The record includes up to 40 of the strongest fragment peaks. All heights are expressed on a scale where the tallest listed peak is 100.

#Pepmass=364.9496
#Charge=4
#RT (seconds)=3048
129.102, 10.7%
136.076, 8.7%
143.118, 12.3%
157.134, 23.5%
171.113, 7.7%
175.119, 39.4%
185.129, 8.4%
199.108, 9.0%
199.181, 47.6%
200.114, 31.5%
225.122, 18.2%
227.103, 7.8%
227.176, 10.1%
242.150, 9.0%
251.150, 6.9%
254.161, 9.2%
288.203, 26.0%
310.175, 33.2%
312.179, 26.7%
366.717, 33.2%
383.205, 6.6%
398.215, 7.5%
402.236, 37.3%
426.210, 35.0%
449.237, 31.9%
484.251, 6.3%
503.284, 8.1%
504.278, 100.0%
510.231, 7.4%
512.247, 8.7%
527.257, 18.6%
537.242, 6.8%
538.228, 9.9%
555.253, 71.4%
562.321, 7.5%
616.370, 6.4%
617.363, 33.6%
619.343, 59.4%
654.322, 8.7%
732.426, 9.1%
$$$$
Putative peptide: [+43.0058]-RPEEVALGLHHR, 99%
Chemical formula: C62H101N23O18
Calculated mass: 1455.7695 Da
Precursor error: -0.1 ppm
Explained intensity: 66%
Bonds covered: 10 of 11
Protein: Mitochondrial potassium channel (CCDC51, Q96ER9)
Location: 48-59
Neutral mass: 1455.769 Da
Order not fixed by the main ion series: P2-E3
Annotation: 175.119 -> y1 +R | 312.179 -> y2 +H | 449.237 -> y3 +H | 225.122 -> y3 2+ | 562.321 -> y4 +L | 619.343 -> y5 +G | 310.175 -> y5 2+ | 732.426 -> y6 +L | 366.717 -> y6 2+ | 402.236 -> y7 2+ +A | 200.114 -> b1 +[+43.0058]-R | 426.210 -> b3 +PE | 555.253 -> b4 +E | 654.322 -> b5 +V | 537.242 -> b4-H2O | 538.228 -> b4-NH3 | 398.215 -> a3 | 527.257 -> a4 | 143.118 -> int VA-CO | 157.134 -> int AL-CO | 171.113 -> int VA | 185.129 -> int AL | 199.108 -> int PE-CO | 227.103 -> int PE | 242.150 -> int ALG | 251.150 -> int LH

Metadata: The origin of the sample is Homo sapiens. Sample conditions: run type: fraction series; strain: HEK293; material: cells; dose: 250 µg peptide; fraction: 05. Peptides were produced with trypsin as the protease. Ions fragmented via HCD.